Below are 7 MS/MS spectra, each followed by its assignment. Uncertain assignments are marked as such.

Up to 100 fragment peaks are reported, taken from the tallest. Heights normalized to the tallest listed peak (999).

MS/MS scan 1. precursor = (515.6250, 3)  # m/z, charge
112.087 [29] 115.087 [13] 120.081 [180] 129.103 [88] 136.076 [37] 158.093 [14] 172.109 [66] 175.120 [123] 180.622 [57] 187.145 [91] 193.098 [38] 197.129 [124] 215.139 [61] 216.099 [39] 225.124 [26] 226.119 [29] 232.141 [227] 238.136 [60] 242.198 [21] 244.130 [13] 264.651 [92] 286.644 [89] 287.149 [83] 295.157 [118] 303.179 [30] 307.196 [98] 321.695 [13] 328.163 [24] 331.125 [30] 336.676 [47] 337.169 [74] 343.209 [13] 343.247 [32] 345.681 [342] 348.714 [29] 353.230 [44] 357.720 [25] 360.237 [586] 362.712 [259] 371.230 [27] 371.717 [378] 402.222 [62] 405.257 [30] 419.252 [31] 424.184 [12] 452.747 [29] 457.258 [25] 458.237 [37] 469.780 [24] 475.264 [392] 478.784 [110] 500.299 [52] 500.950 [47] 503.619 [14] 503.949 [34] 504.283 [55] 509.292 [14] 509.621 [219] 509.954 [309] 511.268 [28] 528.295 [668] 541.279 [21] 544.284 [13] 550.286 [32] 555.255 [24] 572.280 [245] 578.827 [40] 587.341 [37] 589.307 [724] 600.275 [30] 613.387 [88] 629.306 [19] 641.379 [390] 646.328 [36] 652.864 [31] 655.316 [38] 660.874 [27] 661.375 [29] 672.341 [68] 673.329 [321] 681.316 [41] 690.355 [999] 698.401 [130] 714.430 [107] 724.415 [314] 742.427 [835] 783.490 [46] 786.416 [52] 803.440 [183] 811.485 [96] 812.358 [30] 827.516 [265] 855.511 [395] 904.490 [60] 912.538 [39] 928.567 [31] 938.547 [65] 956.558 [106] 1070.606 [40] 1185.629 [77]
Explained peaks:
- y1 +R, 175.120
- y2 +G, 232.141
- y3 +K, 360.237
- y3++, 180.622
- y4 +D, 475.264
- y4++, 238.136
- y5 +N, 589.307
- y5++, 295.157
- y6 +T, 690.355
- y6++, 345.681
- y7 +I, 803.440
- y7++, 402.222
- y8 +T, 904.490
- y8++, 452.747
- y9++ +I, 509.292
- y1-NH3, 158.093
- y3-NH3, 343.209
- y3-NH3++, 172.109
- y4-H2O, 457.258
- y4-NH3, 458.237
- y5-NH3, 572.280
- y5-NH3++, 286.644
- y6-H2O, 672.341
- y6-NH3, 673.329
- y6-H2O++, 336.676
- y6-NH3++, 337.169
- y7-NH3, 786.416
- precursor-NH3+++, 509.954
- int IT-CO, 187.145
- int IT-H2O, 197.129
- int IT, 215.139
- int TN, 216.099
- int N(+0.98)K, 244.130
- int TND, 331.125
- immonium R-NH3, 112.087
Top hit: GKVN(+0.98)KITITNDKGR
Posterior probability: 0.70
Next best: GKVNKITITNDKGR as its M+1 isotope 0.15
A deamidated peptide is hard to tell from a heavier isotope of the unmodified one.

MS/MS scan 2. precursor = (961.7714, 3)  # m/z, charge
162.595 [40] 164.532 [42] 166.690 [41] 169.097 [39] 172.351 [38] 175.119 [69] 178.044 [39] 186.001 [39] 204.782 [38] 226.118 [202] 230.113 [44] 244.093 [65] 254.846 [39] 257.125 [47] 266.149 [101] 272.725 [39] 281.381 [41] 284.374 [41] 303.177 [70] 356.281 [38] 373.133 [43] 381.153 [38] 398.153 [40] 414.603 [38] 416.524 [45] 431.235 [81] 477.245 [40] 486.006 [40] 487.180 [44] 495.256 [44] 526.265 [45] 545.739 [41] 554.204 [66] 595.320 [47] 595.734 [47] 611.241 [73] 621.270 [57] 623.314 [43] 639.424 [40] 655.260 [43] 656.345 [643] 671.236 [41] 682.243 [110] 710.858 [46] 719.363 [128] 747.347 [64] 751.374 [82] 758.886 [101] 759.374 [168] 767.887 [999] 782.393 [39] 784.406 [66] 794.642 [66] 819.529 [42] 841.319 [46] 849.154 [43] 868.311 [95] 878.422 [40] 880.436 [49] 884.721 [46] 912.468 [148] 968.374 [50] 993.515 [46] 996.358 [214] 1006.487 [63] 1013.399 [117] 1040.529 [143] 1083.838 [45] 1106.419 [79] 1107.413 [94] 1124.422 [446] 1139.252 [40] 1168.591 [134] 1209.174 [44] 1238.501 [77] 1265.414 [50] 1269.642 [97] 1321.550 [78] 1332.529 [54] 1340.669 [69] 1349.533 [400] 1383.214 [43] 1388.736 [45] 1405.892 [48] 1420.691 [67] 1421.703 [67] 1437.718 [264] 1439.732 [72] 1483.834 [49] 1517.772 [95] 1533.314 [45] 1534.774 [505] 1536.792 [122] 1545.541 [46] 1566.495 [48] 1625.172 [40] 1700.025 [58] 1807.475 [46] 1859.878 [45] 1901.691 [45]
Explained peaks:
- y1 +R, 175.119
- y2 +Q, 303.177
- y3 +Q, 431.235
- y5 +PQ, 656.345
- y6 +Q, 784.406
- y7 +Q, 912.468
- y8 +Q, 1040.529
- y9 +Q, 1168.591
- y10 +T, 1269.642
- y11 +A, 1340.669
- y12 +P, 1437.718
- y12++, 719.363
- y13 +P, 1534.774
- y13++, 767.887
- y15++ +PQ, 880.436
- b3 +AGD, 244.093
- b4 +E, 373.133
- b7 +N(+0.98)GH, 682.243
- b9 +GE, 868.311
- b10 +Q, 996.358
- b11 +Q, 1124.422
- b12++ +P, 611.241
- b13 +Q, 1349.533
- y12-NH3, 1420.691
- y12-NH3++, 710.858
- y13-H2O++, 758.886
- y13-NH3++, 759.374
- b11-H2O, 1106.419
- b11-NH3++, 554.204
- a10, 968.374
- int PA, 169.097
- int QP, 226.118
- int TQ, 230.113
- int QQ, 257.125
- int PPA, 266.149
- int GHGE, 381.153
- int PPATQ, 495.256
- int PATQQ, 526.265
- int PPATQQ, 623.314
- b11-H2O isotope, 1107.413
- y12-NH3 isotope, 1421.703
Top hit: AGDEN(+0.98)GHGEQQPQPPATQQQQPQQQR
Posterior probability: 0.99
Next best: none in contention

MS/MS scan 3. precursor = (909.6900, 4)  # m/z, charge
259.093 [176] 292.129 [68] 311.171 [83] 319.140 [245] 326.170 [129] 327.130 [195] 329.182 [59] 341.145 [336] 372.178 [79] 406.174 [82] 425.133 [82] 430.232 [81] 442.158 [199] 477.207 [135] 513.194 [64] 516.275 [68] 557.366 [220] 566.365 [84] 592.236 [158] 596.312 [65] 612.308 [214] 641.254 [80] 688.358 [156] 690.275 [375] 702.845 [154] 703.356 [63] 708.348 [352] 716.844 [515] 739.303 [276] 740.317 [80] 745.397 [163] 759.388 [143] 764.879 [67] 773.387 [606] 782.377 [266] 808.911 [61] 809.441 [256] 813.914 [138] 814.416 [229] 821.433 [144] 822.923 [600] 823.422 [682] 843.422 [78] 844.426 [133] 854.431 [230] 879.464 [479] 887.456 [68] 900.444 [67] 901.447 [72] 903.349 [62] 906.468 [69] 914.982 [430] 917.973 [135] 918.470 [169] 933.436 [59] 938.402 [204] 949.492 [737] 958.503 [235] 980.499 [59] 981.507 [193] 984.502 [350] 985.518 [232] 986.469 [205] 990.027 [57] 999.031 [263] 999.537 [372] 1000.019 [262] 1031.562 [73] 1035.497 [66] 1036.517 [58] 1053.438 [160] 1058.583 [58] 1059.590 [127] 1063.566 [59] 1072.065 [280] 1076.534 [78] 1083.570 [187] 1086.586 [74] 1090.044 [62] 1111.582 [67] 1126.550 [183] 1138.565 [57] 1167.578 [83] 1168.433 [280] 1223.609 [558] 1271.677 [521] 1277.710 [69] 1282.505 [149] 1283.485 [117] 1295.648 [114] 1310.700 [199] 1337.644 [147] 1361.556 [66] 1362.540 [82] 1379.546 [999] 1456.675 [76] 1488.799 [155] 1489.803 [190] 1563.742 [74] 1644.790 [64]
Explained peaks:
- y2 +HY, 319.140
- y3 +S, 406.174
- y4 +A, 477.207
- y5 +D, 592.236
- y6 +F, 739.303
- y8 +AQ, 938.402
- y9 +D, 1053.438
- y10 +D, 1168.433
- y11 +N, 1282.505
- y12 +P, 1379.546
- y12++, 690.275
- b8, 809.441
- b12, 1295.648
- b13++ +H, 716.844
- b14++ +L, 773.387
- b15++ +V, 822.923
- b16++ +I, 879.464
- b17++ +A, 914.982
- b18++ +S, 958.503
- b20++ +VQ, 1072.065
- y12-H2O, 1361.556
- y12-NH3, 1362.540
- b9-H2O, 906.468
- b10-H2O, 1035.497
- b14-NH3++, 764.879
- b15-H2O++, 813.914
- b15-NH3++, 814.416
- b18-H2O++, 949.492
- b19-H2O++, 999.031
- b19-NH3++, 999.537
- b20-NH3++, 1063.566
- int PND, 327.130
- int PNDD, 442.158
- int PNDDA, 513.194
- int PNDDAQ, 641.254
- b15++ isotope, 823.422
Top hit: LVLGTHTSDEQNHLVIASVQLPNDDAQFDASHY as its M+1 isotope
Posterior probability: 0.90
Next best: none in contention

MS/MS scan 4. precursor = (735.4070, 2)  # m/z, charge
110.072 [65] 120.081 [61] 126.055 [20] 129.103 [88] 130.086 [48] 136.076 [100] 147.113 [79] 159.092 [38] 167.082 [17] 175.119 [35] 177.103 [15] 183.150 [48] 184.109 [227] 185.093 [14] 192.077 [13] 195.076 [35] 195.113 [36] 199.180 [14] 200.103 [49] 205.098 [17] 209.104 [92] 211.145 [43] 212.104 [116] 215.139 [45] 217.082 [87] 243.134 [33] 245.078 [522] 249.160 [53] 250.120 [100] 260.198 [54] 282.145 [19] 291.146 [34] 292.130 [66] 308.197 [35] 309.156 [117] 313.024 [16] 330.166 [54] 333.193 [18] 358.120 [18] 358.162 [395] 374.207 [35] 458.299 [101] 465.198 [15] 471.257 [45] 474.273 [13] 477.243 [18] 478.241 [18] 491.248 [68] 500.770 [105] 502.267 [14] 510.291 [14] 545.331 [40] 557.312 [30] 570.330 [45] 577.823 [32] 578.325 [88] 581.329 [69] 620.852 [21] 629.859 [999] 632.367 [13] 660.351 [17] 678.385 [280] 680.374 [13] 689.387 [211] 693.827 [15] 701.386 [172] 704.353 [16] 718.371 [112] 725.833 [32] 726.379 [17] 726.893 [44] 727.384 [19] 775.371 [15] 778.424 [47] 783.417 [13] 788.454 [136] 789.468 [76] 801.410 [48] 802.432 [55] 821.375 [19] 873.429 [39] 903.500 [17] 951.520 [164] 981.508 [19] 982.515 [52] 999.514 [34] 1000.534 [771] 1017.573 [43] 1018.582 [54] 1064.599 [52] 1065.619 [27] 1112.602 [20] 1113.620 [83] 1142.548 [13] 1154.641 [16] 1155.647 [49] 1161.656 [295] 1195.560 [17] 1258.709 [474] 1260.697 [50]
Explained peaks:
- y1 +K, 147.113
- y2 +L, 260.198
- y4 +PT, 458.299
- y5 +S, 545.331
- y6 +S, 632.367
- y7 +G, 689.387
- y8 +V, 788.454
- y9 +Y, 951.520
- y10 +I, 1064.599
- y11 +P, 1161.656
- y11++, 581.329
- y12 +P, 1258.709
- y12++, 629.859
- y13++ +P, 678.385
- b2 +NP, 212.104
- b3 +P, 309.156
- y1-H2O, 129.103
- y1-NH3, 130.086
- y12-H2O++, 620.852
- b2-NH3, 195.076
- b3-H2O, 291.146
- b3-NH3, 292.130
- b5-NH3, 502.267
- a2, 184.109
- precursor-NH3++, 726.893
- int SP-H2O, 167.082
- int PI-CO, 183.150
- int SP, 185.093
- int PP, 195.113
- int PI, 211.145
- int TL, 215.139
- int PPI, 308.197
- int PIY, 374.207
- int PPIYV, 570.330
- immonium Y, 136.076
Top hit: NPPPIYVGSSPTLK
Posterior probability: 0.99
Next best: none in contention

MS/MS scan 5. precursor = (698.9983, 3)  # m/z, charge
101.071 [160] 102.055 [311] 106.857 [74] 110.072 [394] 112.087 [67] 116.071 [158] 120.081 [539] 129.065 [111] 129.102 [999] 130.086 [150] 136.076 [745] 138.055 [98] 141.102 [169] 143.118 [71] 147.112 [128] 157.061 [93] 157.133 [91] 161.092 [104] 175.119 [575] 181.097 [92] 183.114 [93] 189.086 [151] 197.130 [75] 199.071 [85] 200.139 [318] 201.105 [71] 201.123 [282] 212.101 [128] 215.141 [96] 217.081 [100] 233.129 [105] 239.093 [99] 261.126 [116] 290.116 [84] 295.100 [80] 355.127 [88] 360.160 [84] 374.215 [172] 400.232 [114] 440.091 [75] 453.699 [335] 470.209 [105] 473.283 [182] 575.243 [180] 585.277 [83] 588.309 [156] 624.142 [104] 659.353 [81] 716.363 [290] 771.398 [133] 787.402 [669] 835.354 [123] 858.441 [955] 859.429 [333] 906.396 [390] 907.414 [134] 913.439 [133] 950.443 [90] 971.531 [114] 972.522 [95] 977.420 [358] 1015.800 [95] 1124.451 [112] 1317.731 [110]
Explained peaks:
- y1 +R, 175.119
- y3 +AQ, 374.215
- y4 +V, 473.283
- y5 +D, 588.309
- y6 +Q, 716.363
- y7 +A, 787.402
- y8 +A, 858.441
- y9 +L, 971.531
- b5, 575.243
- b7 +PY, 835.354
- b8 +A, 906.396
- b8++, 453.699
- b9 +A, 977.420
- b10 +M(+15.99), 1124.451
- b4-H2O, 470.209
- int ES-CO, 189.086
- int ES-H2O, 199.071
- int ES, 217.081
- int M(+15.99)L-CO, 233.129
- int M(+15.99)L, 261.126
- int AAM(+15.99), 290.116
- immonium Q, 101.071
- immonium E, 102.055
- immonium R-NH3, 112.087
- immonium Y, 136.076
Top hit: RDESSPYAAM(+15.99)LAAQDVAQR
Posterior probability: 0.99
Next best: none in contention

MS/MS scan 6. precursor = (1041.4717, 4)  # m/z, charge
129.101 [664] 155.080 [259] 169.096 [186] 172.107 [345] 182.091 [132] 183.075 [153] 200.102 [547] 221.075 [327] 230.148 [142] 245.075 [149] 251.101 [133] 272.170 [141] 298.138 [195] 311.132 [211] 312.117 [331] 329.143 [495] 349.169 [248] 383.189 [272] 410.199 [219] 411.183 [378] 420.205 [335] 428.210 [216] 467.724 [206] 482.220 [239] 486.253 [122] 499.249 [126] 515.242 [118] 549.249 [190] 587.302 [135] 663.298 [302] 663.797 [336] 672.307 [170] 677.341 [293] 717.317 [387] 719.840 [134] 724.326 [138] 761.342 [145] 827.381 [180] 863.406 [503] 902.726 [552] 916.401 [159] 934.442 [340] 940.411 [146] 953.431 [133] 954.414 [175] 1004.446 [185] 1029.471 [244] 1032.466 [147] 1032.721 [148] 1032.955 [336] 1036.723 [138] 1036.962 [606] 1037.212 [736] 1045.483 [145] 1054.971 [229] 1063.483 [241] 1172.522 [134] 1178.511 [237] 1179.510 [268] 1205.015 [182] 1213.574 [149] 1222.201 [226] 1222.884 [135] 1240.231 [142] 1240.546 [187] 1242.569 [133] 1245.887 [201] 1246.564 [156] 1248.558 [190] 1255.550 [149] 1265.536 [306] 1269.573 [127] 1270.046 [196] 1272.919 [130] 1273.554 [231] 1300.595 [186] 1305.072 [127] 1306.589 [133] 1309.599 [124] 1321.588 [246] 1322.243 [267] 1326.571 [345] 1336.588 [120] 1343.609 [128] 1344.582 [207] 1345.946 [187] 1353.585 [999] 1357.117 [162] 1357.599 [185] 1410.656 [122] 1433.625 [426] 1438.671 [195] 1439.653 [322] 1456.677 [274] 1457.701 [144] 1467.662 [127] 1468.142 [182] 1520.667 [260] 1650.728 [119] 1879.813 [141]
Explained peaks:
- y2 +SD, 221.075
- y3 +K, 349.169
- y4 +A, 420.205
- y5 +E, 549.249
- y6 +K, 677.341
- y8 +GE, 863.406
- y9 +A, 934.442
- y9++, 467.724
- y10 +E, 1063.483
- y11 +D, 1178.511
- y12 +S, 1265.536
- y13 +A, 1336.588
- y14 +P, 1433.625
- y14++, 717.317
- y15 +S, 1520.667
- y18 +TEE, 1879.813
- y18++, 940.411
- y19++ +K, 1004.446
- y20++ +T, 1054.971
- y23++ +NGE, 1205.015
- y25++ +AE, 1305.072
- y26++ +P, 1353.585
- y26+++, 902.726
- y28++ +DL, 1467.662
- b2 +QA, 200.102
- b3 +E, 329.143
- b4 +V, 428.210
- b5 +A, 499.249
- b12, 1343.609
- b12++, 672.307
- b13 +L, 1456.677
- b24++, 1321.588
- y10-H2O, 1045.483
- y26-H2O++, 1344.582
- b2-H2O, 182.091
- b2-NH3, 183.075
- b3-H2O, 311.132
- b3-NH3, 312.117
- b4-H2O, 410.199
- b4-NH3, 411.183
- b5-NH3, 482.220
- b7-NH3, 724.326
- b9-H2O, 953.431
- b9-NH3, 954.414
- b12-NH3, 1326.571
- b12-H2O++, 663.298
- b12-NH3++, 663.797
- b13-H2O, 1438.671
- b13-NH3, 1439.653
- b13-H2O++, 719.840
- b23-NH3++, 1248.558
- a2, 172.107
- precursor-H2O++++, 1036.723
- precursor-NH3++++, 1036.962
- int PA, 169.096
- int TK, 230.148
- int ED, 245.075
- int PAE, 298.138
- int KEDL, 486.253
- precursor-NH3++++ isotope, 1037.212
- y11 isotope, 1179.510
Top hit: QAEVANQETKEDLPAENGETKTEESPASDEAGEKEAKSD as its M+1 isotope
Posterior probability: 0.60
Next best: QAEVANQETKEDLPAEN(+0.98)GETKTEESPASDEAGEKEAKSD 0.30

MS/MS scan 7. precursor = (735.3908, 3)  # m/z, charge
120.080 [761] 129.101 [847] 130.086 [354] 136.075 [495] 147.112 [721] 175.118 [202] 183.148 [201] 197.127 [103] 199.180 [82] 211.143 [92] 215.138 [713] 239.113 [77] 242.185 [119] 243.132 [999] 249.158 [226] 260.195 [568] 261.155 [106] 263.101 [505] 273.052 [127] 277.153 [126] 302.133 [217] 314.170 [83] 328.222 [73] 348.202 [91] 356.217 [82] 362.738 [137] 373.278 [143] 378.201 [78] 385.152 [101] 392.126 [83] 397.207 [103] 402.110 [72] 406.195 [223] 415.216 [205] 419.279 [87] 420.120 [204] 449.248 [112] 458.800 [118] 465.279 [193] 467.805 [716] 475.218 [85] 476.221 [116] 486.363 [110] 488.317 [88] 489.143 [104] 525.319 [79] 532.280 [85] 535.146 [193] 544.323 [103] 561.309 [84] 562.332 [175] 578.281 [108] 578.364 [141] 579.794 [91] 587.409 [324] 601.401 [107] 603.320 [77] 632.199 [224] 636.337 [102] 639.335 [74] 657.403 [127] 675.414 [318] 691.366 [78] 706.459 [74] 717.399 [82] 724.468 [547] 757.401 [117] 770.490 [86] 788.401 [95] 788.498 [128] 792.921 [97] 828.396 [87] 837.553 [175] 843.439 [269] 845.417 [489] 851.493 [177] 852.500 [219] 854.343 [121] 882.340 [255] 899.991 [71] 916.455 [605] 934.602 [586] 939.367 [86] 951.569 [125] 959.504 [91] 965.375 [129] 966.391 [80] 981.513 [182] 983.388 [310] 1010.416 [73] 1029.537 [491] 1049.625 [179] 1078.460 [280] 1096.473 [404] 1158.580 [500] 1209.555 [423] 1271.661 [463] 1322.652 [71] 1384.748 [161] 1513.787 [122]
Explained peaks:
- y1 +K, 147.112
- y2 +N, 261.155
- y4 +RD, 532.280
- y5 +A, 603.320
- y7 +NA, 788.401
- y8 +G, 845.417
- y9 +A, 916.455
- y10 +L, 1029.537
- y11 +E, 1158.580
- y11++, 579.794
- y12 +L, 1271.661
- y12++, 636.337
- y13 +I, 1384.748
- y14 +E, 1513.787
- y14++, 757.401
- y15++ +A, 792.921
- y16++ +T, 843.439
- y18++ +YL, 981.513
- b2 +LE, 243.132
- b3 +Y, 406.195
- b6 +LTA, 691.366
- y1-H2O, 129.101
- y1-NH3, 130.086
- y8-NH3, 828.396
- a2, 215.138
- a3, 378.201
- int TAE, 302.133
- int AEI, 314.170
- int EIL, 356.217
- int LTAE, 415.216
- immonium Y, 136.075
Top hit: LEYLTAEILELAGNAARDNK
Posterior probability: 0.99
Next best: none in contention

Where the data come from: The material is from Homo sapiens. MS/MS fragmentation: HCD.